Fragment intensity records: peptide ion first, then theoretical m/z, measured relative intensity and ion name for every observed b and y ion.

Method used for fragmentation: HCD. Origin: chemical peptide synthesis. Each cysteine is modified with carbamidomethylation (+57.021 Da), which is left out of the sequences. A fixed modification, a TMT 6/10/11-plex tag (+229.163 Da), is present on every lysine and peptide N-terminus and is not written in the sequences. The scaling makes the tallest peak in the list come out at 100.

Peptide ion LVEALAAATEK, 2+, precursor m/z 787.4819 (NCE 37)
343.254; 100 b1
376.276; 62 y1
442.323; 63 b2
505.318; 27 y2
571.365; 88 b3
606.366; 47 y3
642.402; 93 b4
677.403; 51 y4
748.440; 63 y5
755.486; 79 b5
819.477; 76 y6
826.524; 70 b6
897.561; 48 b7
932.561; 38 y7
968.598; 28 b8
1003.599; 39 y8
1069.646; 10 b9
1132.641; 42 y9
1198.688; 7 b10
1231.710; 39 y10

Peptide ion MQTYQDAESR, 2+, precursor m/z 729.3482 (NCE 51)
175.119; 82 y1
262.151; 100 y2
361.211; 76 b1
391.194; 5 y3
462.231; 48 y4
489.269; 74 b2
577.258; 4 y5
590.317; 49 b3
705.316; 1 y6
753.380; 11 b4
868.380; 3 y7
881.439; 3 b5
969.427; 2 y8
996.466; 9 b6

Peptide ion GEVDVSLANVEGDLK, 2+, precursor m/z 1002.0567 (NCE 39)
287.192; 11 b1
376.276; 43 y1
416.234; 46 b2
489.360; 75 y2
515.303; 15 b3
604.387; 6 y3
630.330; 100 b4
661.408; 22 y4
729.398; 22 b5
790.451; 14 y5
816.430; 26 b6
889.519; 6 y6
929.514; 12 b7
1000.551; 13 b8
1003.562; 7 y7
1074.599; 7 y8
1114.594; 8 b9
1187.683; 3 y9
1213.663; 4 b10
1274.715; 5 y10
1342.705; 2 b11
1373.784; 3 y11
1514.754; 3 b13
1587.879; 1 y13

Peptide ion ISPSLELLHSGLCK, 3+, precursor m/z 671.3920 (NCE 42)
343.254; 22 b1
376.276; 31 y1
430.286; 30 b2
465.755; 13 y6++
522.297; 1 y7++
536.306; 36 y2
610.366; 2 b9++
614.371; 30 b4
649.390; 11 y3
706.412; 44 y4
727.455; 32 b5
793.444; 72 y5
856.498; 100 b6
930.503; 24 y6
969.582; 44 b7
1043.587; 5 y7
1082.666; 19 b8

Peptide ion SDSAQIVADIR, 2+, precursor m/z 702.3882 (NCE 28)
175.119; 6 y1
288.203; 100 y2
317.202; 2 b1
432.229; 9 b2
519.261; 1 b3
590.298; 2 b4
718.357; 5 b5
831.441; 5 b6
930.509; 4 b7
972.547; 5 y9
1001.547; 2 b8
1116.573; 41 b9
1229.657; 1 b10

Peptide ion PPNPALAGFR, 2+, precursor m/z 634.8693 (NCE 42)
175.119; 77 y1
322.187; 8 y2
327.223; 12 b1
379.209; 16 y3
450.246; 23 y4
538.319; 100 b3
563.330; 13 y5
634.367; 12 y6
635.371; 64 b4
706.409; 51 b5
731.420; 50 y7
819.493; 17 b6
845.463; 10 y8
890.530; 9 b7
942.516; 72 y9
947.551; 9 b8